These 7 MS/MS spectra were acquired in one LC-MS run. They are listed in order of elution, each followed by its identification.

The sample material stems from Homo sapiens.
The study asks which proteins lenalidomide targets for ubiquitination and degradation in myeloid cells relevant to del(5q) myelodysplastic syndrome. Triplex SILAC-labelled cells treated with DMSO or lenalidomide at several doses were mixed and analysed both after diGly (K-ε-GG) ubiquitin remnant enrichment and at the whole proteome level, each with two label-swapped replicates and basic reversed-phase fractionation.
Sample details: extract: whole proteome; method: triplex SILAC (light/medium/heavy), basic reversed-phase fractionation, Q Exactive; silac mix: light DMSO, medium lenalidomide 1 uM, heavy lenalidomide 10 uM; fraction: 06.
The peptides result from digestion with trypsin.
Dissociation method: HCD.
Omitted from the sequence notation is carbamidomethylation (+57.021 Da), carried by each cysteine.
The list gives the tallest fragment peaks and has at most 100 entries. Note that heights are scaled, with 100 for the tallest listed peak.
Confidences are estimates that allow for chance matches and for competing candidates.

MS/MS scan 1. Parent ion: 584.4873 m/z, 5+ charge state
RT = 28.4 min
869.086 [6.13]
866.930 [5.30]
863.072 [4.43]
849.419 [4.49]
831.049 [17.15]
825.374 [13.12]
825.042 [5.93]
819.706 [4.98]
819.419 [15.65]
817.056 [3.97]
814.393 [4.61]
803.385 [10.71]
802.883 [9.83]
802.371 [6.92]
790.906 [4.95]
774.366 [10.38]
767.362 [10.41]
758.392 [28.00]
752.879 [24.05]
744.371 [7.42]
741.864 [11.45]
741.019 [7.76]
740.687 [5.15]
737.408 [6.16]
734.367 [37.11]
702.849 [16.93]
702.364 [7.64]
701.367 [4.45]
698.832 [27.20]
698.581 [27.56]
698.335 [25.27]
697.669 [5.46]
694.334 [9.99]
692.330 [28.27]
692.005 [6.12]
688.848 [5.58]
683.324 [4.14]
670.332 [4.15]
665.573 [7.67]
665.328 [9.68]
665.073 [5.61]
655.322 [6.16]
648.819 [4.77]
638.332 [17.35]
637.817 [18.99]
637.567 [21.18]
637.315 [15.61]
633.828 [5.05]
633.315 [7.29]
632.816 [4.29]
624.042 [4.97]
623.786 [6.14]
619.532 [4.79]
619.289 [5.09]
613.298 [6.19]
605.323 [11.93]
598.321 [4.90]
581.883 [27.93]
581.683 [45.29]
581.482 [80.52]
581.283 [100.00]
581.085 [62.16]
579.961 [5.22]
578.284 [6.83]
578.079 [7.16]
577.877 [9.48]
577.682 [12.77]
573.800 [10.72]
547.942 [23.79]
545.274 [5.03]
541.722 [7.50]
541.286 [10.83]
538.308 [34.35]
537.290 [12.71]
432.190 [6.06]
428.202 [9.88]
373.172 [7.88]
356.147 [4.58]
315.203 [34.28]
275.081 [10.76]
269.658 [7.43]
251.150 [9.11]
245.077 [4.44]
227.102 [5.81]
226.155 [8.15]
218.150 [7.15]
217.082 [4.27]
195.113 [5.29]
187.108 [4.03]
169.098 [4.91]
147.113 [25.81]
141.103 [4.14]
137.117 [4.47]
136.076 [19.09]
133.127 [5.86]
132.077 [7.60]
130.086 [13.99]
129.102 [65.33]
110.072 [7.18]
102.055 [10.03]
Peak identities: 147.11 is y1, 218.15 is y2, 315.20 is y3, 573.80 is y10^2, 702.85 is y12^2, 767.36 is y13^2, 802.88 is y14^2, 866.93 is y15^2, 578.28 is y15^3, 697.67 is y18^3, 740.69 is y19^3, 774.37 is y20^3, 817.06 is y21^3, 849.42 is y22^3, 373.17 is b3, 598.32 is b5, 831.05 is b21^3, 129.10 is y1-H2O, 130.09 is y1-NH3, 694.33 is y12-NH3^2, 227.10 is b2-NH3, 356.15 is b3-NH3, 648.82 is b11-H2O^2, 581.09 is p-NH3^5, 102.06 is imm(E), 581.28 is p-NH3^5 M+1, 581.48 is p-NH3^5 M+2, 581.68 is p-NH3^5 M+3, 741.02 is y19^3 M+1, 803.39 is y14^2 M+1
Possible identities:
1) KDEPKTEQTEKAEEETRMENSLPAK [99%]

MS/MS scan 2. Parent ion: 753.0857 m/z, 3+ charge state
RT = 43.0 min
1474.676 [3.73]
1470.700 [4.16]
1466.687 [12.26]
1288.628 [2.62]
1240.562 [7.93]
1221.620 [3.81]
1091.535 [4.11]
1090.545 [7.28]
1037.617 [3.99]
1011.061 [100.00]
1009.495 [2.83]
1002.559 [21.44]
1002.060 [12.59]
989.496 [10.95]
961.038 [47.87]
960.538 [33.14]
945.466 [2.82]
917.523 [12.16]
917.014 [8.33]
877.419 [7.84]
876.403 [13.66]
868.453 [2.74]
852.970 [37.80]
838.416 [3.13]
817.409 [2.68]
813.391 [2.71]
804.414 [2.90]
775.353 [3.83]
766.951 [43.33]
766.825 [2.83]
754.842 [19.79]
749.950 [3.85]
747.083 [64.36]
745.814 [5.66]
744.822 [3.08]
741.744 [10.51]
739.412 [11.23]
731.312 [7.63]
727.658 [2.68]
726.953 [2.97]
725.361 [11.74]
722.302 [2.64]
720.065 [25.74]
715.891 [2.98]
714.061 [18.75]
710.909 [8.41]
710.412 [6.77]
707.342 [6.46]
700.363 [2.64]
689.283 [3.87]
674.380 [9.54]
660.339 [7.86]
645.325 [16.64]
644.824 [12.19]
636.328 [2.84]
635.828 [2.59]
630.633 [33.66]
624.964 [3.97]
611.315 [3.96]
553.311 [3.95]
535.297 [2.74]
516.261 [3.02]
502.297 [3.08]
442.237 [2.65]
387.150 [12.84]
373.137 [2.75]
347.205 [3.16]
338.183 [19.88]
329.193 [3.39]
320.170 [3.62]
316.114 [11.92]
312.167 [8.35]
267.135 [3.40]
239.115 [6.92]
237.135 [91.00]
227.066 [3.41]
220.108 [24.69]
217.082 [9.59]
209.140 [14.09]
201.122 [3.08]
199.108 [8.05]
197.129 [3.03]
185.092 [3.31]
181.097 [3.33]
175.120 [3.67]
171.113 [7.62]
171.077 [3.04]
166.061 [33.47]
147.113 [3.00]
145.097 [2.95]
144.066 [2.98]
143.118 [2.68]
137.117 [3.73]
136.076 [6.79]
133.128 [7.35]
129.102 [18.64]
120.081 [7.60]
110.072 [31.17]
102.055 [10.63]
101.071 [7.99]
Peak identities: 175.12 is y1, 329.19 is y3, 1037.62 is y10, 710.41 is y13^2, 766.95 is y14^2, 852.97 is y16^2, 917.01 is y17^2, 960.54 is y18^2, 1011.06 is y19^2, 674.38 is y19^3, 720.07 is y20^3, 237.14 is b2, 338.18 is b3, 553.31 is b5, 725.36 is b7, 715.89 is b13^2, 312.17 is y3-NH3, 1002.06 is y19-H2O^2, 1002.56 is y19-NH3^2, 320.17 is b3-H2O, 535.30 is b5-H2O, 707.34 is b7-H2O, 209.14 is a2, 747.08 is p-H2O^3, 143.12 is internal VA-CO, 171.11 is internal VA, 239.12 is internal HT, 102.06 is imm(E), 110.07 is imm(H), 710.91 is y13^2 M+1, 917.52 is y17^2 M+1, 961.04 is y18^2 M+1
Possible identities:
1) VHTSKGDLPREPLVATNLPGR [99%]

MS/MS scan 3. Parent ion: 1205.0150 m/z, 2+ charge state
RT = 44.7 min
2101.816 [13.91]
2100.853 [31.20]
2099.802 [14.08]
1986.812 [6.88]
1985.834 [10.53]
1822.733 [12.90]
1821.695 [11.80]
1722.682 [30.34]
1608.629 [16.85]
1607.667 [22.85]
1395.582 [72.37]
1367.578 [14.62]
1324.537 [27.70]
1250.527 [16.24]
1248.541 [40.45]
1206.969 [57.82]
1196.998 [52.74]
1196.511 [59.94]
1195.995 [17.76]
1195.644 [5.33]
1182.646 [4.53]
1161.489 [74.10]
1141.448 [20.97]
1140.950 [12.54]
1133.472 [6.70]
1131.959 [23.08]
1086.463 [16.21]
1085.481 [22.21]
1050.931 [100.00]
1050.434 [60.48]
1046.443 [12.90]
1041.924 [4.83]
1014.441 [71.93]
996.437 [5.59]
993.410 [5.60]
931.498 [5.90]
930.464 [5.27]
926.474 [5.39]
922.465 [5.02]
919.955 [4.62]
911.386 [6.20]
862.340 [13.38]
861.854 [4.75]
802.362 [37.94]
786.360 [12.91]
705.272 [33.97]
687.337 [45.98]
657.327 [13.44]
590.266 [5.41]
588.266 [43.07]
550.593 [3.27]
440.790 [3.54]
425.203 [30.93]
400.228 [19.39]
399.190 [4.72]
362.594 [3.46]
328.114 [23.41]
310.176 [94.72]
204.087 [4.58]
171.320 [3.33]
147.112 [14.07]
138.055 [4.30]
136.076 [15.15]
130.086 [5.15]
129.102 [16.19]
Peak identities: 147.11 is y1, 310.18 is y2, 425.20 is y3, 588.27 is y4, 687.34 is y5, 802.36 is y6, 1014.44 is y8, 1085.48 is y9, 1248.54 is y10, 1140.95 is y18^2, 400.23 is b3, 657.33 is b5, 786.36 is b6, 1046.44 is b8, 1161.49 is b9, 1324.54 is b10, 1395.58 is b11, 1607.67 is b13, 1722.68 is b14, 861.85 is b14^2, 911.39 is b15^2, 1050.43 is b17^2, 1131.96 is b18^2, 129.10 is y1-H2O, 130.09 is y1-NH3, 996.44 is y8-H2O, 1041.92 is b17-NH3^2, 1196.00 is p-H2O^2, 1196.51 is p-NH3^2, 328.11 is internal PDD, 705.27 is internal PDDVYD, 136.08 is imm(Y), 1050.93 is b17^2 M+1, 1141.45 is y18^2 M+1
Possible identities:
1) KRDQEEEMDYAPDDVYDYK [99%]

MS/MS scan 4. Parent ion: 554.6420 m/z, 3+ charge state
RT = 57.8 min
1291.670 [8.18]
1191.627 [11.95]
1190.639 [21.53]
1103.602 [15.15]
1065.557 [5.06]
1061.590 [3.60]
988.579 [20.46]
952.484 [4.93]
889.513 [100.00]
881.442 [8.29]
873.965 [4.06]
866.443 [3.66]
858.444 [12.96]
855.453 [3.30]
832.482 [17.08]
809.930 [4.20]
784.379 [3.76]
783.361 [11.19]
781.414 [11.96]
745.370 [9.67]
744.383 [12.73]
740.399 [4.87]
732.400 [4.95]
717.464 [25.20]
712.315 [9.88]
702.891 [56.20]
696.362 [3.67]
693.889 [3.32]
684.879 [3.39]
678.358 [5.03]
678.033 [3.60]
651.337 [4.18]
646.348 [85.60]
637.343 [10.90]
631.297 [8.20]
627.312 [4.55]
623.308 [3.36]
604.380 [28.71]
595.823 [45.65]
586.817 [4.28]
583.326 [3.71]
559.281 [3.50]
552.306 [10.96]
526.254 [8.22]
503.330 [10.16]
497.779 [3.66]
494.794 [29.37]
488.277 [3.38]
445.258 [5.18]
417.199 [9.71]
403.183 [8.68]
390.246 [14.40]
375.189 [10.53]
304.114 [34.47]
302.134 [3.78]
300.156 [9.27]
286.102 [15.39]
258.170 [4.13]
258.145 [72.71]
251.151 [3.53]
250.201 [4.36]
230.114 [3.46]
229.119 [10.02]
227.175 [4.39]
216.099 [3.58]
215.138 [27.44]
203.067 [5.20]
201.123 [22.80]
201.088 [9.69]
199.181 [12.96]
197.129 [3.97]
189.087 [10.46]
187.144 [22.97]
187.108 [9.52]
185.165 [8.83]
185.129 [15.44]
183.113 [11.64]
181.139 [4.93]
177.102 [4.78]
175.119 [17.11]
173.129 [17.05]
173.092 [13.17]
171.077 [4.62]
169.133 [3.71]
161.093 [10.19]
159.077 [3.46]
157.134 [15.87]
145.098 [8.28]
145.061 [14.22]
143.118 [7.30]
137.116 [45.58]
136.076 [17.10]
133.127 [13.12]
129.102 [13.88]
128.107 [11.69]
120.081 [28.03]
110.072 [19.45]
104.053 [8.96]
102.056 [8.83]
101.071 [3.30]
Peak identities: 175.12 is y1, 390.25 is y3, 503.33 is y4, 604.38 is y5, 717.46 is y6, 832.48 is y7, 889.51 is y8, 445.26 is y8^2, 988.58 is y9, 494.79 is y9^2, 1103.60 is y10, 552.31 is y10^2, 1190.64 is y11, 595.82 is y11^2, 646.35 is y12^2, 702.89 is y13^2, 145.06 is b2, 258.15 is b3, 586.82 is y11-H2O^2, 637.34 is y12-H2O^2, 693.89 is y13-H2O^2, 161.09 is internal TS-CO, 171.08 is internal TS-H2O, 173.13 is internal LS-CO, 183.11 is internal LS-H2O, 187.14 is internal IT-CO, 189.09 is internal TS, 197.13 is internal IT-H2O, 199.18 is internal II-CO, 201.12 is internal LS, 203.07 is internal SD, 215.14 is internal IT, 227.18 is internal II, 229.12 is internal DL, 286.10 is internal TSD-H2O, 302.13 is internal SDV, 304.11 is internal TSD, 403.18 is internal TSDV, 417.20 is internal ITSD
Possible identities:
1) SGIITSDVGDLTLSKR [99%]

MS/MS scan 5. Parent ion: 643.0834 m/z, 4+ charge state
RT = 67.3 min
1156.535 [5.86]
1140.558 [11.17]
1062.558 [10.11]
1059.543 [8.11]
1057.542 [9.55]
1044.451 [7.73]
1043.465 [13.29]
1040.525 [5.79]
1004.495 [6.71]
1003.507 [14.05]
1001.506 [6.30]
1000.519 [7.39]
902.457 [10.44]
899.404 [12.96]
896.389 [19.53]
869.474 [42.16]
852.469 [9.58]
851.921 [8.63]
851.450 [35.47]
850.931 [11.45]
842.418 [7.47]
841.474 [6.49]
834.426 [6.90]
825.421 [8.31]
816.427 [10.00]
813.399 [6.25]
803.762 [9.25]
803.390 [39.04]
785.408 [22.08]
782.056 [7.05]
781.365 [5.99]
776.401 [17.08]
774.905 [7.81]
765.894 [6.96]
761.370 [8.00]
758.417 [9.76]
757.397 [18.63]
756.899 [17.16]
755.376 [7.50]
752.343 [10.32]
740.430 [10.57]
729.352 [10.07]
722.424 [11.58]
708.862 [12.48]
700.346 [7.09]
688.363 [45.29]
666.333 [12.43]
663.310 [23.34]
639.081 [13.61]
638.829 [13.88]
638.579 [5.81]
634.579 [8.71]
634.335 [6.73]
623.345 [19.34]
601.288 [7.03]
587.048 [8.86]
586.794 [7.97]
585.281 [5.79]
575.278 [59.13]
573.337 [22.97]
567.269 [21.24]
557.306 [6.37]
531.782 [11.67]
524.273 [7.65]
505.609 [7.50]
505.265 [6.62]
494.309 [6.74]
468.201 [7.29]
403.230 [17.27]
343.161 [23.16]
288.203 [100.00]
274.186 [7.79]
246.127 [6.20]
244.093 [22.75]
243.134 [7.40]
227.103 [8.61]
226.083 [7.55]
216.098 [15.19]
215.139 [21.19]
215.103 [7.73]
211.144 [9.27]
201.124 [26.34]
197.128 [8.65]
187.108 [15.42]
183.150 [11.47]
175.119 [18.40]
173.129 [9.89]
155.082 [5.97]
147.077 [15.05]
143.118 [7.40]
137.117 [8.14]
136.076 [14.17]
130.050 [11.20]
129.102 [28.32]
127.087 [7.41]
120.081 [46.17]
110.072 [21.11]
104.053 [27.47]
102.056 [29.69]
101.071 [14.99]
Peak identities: 175.12 is y1, 288.20 is y2, 403.23 is y3, 573.34 is y5, 688.36 is y6, 803.39 is y7, 902.46 is y8, 1003.51 is y9, 1140.56 is y10, 756.90 is y13^2, 785.41 is y14^2, 850.93 is y15^2, 776.40 is y20^3, 243.13 is b2, 740.43 is b6, 869.47 is b7, 1000.52 is b8, 1057.54 is b9, 834.43 is b14^2, 666.33 is b17^3, 761.37 is b20^3, 842.42 is y15-NH3^2, 494.31 is b4-H2O, 722.42 is b6-H2O, 774.91 is b13-H2O^2, 825.42 is b14-H2O^2, 102.06 is a1, 215.14 is a2, 841.47 is a7, 638.58 is p-H2O^4, 638.83 is p-NH3^4, 127.09 is internal GP-CO, 155.08 is internal GP, 173.13 is internal TV-CO, 187.11 is internal VD-CO, 201.12 is internal TV, 215.10 is internal VD, 104.05 is imm(M), 110.07 is imm(H), 120.08 is imm(F), 639.08 is p-NH3^4 M+1, 757.40 is y13^2 M+1
Possible identities:
1) ELIREVEMGPFKHTVDDGLDIR [99%]

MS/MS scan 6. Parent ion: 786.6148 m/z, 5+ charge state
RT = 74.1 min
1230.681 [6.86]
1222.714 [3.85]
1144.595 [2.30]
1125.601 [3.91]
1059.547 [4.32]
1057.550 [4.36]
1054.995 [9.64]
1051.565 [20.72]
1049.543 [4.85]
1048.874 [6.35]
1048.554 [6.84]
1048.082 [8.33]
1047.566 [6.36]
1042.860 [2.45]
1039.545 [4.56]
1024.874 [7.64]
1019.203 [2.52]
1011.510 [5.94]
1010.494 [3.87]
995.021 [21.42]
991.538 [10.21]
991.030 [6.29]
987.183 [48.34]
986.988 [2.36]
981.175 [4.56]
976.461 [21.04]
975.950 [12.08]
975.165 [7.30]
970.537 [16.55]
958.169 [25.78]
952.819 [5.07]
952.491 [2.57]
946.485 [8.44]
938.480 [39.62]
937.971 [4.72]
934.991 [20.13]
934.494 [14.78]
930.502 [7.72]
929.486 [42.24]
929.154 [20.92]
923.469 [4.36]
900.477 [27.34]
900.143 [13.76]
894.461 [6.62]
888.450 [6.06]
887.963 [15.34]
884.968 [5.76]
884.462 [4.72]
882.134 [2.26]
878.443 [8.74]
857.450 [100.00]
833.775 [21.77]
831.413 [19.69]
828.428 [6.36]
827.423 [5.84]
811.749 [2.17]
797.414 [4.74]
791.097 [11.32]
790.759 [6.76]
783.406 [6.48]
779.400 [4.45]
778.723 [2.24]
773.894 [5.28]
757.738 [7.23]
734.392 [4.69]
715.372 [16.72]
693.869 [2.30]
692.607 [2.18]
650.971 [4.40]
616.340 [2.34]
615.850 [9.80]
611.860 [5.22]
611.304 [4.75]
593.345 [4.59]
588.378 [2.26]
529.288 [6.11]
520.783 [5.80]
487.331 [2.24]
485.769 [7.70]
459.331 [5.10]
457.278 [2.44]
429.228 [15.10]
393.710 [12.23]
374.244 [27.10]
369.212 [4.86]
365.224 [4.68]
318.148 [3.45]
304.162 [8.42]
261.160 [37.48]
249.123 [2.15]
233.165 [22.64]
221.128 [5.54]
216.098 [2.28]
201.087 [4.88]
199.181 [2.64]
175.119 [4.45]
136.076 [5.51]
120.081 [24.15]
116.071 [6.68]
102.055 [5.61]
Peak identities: 175.12 is y1, 304.16 is y2, 693.87 is y12^2, 757.74 is y20^3, 790.76 is y21^3, 833.78 is y22^3, 900.14 is y24^3, 929.15 is y25^3, 958.17 is y26^3, 987.18 is y27^3, 1024.87 is y28^3, 1048.55 is y29^3, 715.37 is b6, 393.71 is b7^2, 857.45 is b8, 429.23 is b8^2, 970.54 is b9, 485.77 is b9^2, 1057.55 is b10, 529.29 is b10^2, 1144.60 is b11, 938.48 is b27^3, 734.39 is y13-H2O^2, 991.54 is y17-H2O^2, 1048.08 is y18-H2O^2, 1039.55 is b10-H2O, 201.09 is internal EA, 216.10 is internal SQ, 102.06 is imm(E), 791.10 is y21^3 M+1, 900.48 is y24^3 M+1, 929.49 is y25^3 M+1
Possible identities:
1) RLQTSEAALSSSQAEVASLRQETVAQAALLTEREER [90%]

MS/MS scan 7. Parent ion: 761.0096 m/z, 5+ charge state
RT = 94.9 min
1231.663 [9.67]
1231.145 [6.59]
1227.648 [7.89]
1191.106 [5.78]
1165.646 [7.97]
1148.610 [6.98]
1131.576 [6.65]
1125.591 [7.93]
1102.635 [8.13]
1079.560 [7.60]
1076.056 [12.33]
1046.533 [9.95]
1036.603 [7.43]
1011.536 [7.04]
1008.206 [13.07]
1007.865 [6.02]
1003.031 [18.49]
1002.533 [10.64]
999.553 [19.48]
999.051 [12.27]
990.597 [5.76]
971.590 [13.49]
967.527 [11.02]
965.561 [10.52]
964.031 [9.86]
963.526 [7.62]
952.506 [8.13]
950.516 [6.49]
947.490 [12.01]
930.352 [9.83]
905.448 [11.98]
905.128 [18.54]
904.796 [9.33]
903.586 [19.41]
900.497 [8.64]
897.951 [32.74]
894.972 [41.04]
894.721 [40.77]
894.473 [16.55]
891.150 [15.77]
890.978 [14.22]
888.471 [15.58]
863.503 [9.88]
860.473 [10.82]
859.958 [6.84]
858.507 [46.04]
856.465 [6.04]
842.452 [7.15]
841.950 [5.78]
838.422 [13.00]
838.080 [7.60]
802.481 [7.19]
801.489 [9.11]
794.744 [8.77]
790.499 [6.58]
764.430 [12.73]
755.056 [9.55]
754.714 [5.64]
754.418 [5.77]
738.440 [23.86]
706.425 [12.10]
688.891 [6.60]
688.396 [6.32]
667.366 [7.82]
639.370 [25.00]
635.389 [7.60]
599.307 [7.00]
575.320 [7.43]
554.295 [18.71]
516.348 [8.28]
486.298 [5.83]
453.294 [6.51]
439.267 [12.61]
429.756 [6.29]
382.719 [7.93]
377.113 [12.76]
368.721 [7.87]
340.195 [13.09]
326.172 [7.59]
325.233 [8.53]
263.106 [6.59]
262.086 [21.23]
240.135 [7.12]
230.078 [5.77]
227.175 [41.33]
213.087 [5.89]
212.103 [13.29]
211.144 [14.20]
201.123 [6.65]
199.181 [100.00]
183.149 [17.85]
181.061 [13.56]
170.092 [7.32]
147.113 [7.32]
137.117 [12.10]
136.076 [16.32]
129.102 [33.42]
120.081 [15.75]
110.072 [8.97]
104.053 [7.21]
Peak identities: 147.11 is y1, 516.35 is y4, 801.49 is y7, 858.51 is y8, 429.76 is y8^2, 971.59 is y9, 486.30 is y9^2, 1102.64 is y10, 1231.66 is y11, 897.95 is y16^2, 947.49 is y17^2, 1011.54 is y18^2, 1076.06 is y19^2, 1125.59 is y20^2, 1191.11 is y21^2, 904.80 is y24^3, 1007.87 is y27^3, 227.18 is b2, 439.27 is b8^2, 990.60 is b9, 129.10 is y1-H2O, 1002.53 is y18-H2O^2, 199.18 is a2, 326.17 is internal DPL, 554.30 is internal PNKVD, 104.05 is imm(M), 136.08 is imm(Y), 905.13 is y24^3 M+1, 1003.03 is y18-H2O^2 M+1, 1008.21 is y27^3 M+1
Possible identities:
1) ILPNKVDPLVSLMMVEKVPDSTYEMIGGLDKQIK [99%]